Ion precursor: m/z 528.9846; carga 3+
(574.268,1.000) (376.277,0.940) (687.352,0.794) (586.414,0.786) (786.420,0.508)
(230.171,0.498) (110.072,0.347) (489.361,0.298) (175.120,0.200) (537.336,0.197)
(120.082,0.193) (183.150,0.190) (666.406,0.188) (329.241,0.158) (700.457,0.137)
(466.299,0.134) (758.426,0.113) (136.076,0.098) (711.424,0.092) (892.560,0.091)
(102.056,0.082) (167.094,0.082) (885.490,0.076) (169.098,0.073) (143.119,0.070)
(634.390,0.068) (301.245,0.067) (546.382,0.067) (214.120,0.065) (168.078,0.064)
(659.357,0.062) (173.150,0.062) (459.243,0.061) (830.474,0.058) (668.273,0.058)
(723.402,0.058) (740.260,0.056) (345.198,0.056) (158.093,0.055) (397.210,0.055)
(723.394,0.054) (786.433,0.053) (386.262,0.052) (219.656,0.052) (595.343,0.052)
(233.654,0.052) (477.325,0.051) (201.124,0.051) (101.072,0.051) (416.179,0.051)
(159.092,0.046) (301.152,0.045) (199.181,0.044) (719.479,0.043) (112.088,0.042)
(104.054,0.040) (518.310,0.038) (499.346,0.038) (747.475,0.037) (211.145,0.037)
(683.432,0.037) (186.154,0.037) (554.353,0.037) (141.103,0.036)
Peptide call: (tmt)-DNDLVVNPIK(tmt)
Certainty: firm
Next best: nothing close
Chemical formula: C65[13C]8H123N15[15N]2O21
Theoretical neutral mass: 1583.9289 Da
Explained intensity: 61%
Bonds covered: 9 of 9
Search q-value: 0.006
Measured neutral mass: 1583.932 Da
Peaks accounted for: 183.150: int PI-CO, 211.145: int PI, 214.120: int VN, 230.171: intact tag, 345.198: b1, 376.277: y1, 459.243: b2, 489.361: y2, 574.268: b3, 586.414: y3, 659.357: a4, 683.432: y4-NH3, 687.352: b4, 700.457: y4, 758.426: a5, 786.420: b5, 885.490: b6

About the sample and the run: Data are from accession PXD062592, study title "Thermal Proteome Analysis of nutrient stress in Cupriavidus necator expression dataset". In terms of species, the sample is from Cupriavidus necator H16. Sample details: strain: H16; material: cells. Digested with trypsin. The experiment used Q Exactive as its mass spectrometer. These are deconvoluted peaks, so an ion of higher charge, the precursor included, can appear at its 1+ m/z.